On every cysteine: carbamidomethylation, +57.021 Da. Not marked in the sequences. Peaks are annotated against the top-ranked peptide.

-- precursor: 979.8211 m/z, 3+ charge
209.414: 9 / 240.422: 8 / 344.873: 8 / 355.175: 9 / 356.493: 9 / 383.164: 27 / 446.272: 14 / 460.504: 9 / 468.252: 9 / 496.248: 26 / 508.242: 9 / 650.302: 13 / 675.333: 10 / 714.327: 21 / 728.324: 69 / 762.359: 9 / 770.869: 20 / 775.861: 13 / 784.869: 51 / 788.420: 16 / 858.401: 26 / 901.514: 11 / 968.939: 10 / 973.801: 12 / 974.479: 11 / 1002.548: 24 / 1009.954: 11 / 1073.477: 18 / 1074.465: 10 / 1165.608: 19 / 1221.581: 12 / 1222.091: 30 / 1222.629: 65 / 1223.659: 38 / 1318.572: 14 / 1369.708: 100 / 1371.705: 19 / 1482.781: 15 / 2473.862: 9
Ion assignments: 383.164 (b4), 446.272 (y4), 468.252 (a5), 496.248 (b5), 675.333 (y6), 728.324 (b13++), 775.861 (b14-H2O++), 784.869 (b14++), 788.420 (y7), 858.401 (b15++), 901.514 (y8), 973.801 (prec-H2O+++), 1002.548 (y9), 1009.954 (b18-H2O++), 1165.608 (y10), 1221.581 (y21++), 1222.091 (y21++ 13C), 1222.629 (y11), 1318.572 (b12), 1369.708 (y12), 1482.781 (y13)
Leading candidate: SGTHISKEEAYDHIFGYTIINDVTAR
Match confidence: good
Modified residues: none | Molecular formula: C130H197N35O43 | Precursor error: +3.7 ppm | Backbone bonds with an ion: 12 of 25 | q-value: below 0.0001 | Protein match: Catabolic enzyme (BATR1942_02990, A0ABM5LUX2) | Location: 158-183 | Observed mass: 2936.441 Da

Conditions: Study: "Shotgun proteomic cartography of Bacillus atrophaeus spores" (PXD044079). The sample is from Bacillus atrophaeus ATCC 9372. The sample: strain: ATCC 9372; material: spores; extract: SDS-PAGE single band, trypsin digest. Peptides were generated by digestion with trypsin. The mass spectrometer used for acquisition was Q Exactive HF.